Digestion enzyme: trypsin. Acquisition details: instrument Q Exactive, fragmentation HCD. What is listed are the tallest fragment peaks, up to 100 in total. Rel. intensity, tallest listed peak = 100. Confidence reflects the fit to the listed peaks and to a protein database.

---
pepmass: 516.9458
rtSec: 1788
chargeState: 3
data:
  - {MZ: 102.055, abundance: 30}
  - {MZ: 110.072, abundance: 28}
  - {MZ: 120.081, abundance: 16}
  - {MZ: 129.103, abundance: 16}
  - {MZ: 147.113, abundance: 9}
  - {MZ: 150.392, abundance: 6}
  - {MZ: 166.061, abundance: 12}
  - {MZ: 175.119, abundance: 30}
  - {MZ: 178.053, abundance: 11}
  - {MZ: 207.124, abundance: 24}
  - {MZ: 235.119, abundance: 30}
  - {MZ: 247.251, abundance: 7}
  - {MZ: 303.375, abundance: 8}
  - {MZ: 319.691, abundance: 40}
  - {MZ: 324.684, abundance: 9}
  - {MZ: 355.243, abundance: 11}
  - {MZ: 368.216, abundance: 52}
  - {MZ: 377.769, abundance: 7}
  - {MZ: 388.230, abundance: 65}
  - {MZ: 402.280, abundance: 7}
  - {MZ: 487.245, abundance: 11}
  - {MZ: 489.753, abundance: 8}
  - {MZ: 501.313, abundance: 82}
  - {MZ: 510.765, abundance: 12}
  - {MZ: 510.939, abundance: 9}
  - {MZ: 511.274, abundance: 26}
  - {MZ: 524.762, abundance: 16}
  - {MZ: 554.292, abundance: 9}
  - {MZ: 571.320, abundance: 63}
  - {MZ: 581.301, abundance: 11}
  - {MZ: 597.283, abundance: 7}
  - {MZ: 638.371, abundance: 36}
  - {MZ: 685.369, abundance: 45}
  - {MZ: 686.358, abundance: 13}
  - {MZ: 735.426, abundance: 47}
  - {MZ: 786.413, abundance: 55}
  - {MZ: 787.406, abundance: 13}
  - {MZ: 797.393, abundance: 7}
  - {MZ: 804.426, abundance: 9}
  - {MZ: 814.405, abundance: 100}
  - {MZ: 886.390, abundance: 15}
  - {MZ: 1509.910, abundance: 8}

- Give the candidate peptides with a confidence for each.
  RVVTDNEPHLAAAR, probability 0.99

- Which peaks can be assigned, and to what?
  y1 175.119
y4 388.230
y5 501.313
y6 638.371
y6++ 319.691
y7 735.426
y7++ 368.216
b3 355.243
b5 571.320
b6 685.369
b7 814.405
b9++ 524.762
b10++ 581.301
b2-NH3++ 120.081
b5-NH3 554.292
a7 786.413
precursor-H2O+++ 510.939
precursor-NH3+++ 511.274
internal PH-CO 207.124
internal PH 235.119
immonium E 102.055
immonium H 110.072

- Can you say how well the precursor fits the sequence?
  The error is -0.8 ppm relative to the theoretical m/z of 516.9462.

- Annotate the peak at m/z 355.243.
  m/z 355.243 is b3: the first 3 residues (RVV), charge 1+.

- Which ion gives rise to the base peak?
  Peak at m/z 814.405, assigned b7: the first 7 residues (RVVTDNE), charge 1+.

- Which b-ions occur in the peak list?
  b3, b5, b6, b7, b9 and b10.